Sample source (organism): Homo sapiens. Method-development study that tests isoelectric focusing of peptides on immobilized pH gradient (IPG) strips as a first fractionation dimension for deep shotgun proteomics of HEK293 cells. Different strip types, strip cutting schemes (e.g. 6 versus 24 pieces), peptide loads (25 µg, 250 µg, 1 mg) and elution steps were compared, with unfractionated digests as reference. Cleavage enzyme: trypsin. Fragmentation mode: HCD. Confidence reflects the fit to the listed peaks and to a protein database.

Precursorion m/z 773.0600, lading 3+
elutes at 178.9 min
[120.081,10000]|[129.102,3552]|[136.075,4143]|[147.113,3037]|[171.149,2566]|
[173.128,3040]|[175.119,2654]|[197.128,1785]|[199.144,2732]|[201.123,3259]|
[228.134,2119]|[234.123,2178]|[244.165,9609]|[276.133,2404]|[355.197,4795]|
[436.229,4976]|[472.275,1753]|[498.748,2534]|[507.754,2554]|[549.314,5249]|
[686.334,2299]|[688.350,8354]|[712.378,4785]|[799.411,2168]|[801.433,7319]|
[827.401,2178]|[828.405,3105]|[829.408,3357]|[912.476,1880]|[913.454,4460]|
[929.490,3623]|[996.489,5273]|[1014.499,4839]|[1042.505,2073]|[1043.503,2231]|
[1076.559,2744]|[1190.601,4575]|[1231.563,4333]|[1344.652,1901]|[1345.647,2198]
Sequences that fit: {"(carb)-AALHLYSNTLNFQISEVEPK": "very strong, 99%"}
Mods: carbamylation on the N-terminus | Chemical formula: C104H161N27O33 | Theoretical neutral mass: 2316.1750 Da | Matched intensity: 76% | Bonds covered: 14 of 19 | Measured neutral mass: 2316.158 Da
Assignments:
[120.081,10000] immonium F|[129.102,3552] y1-H2O|[136.075,4143] immonium Y|[147.113,3037] y1|[171.149,2566] ?|
[173.128,3040] internal IS-CO|[175.119,2654] ?|[197.128,1785] ?|[199.144,2732] ?|[201.123,3259] internal IS|
[228.134,2119] internal LN|[234.123,2178] ?|[244.165,9609] y2|[276.133,2404] internal FQ|[355.197,4795] y3-H2O|
[436.229,4976] b4|[472.275,1753] y4|[498.748,2534] b9-H2O²⁺|[507.754,2554] b9²⁺|[549.314,5249] b5|
[686.334,2299] b12-NH3²⁺|[688.350,8354] y6|[712.378,4785] b6|[799.411,2168] b7|[801.433,7319] y7|
[827.401,2178] ?|[828.405,3105] ?|[829.408,3357] ?|[912.476,1880] ?|[913.454,4460] b8|
[929.490,3623] y8|[996.489,5273] b9-H2O|[1014.499,4839] b9|[1042.505,2073] ?|[1043.503,2231] ?|
[1076.559,2744] y9|[1190.601,4575] y10|[1231.563,4333] ?|[1344.652,1901] ?|[1345.647,2198] ?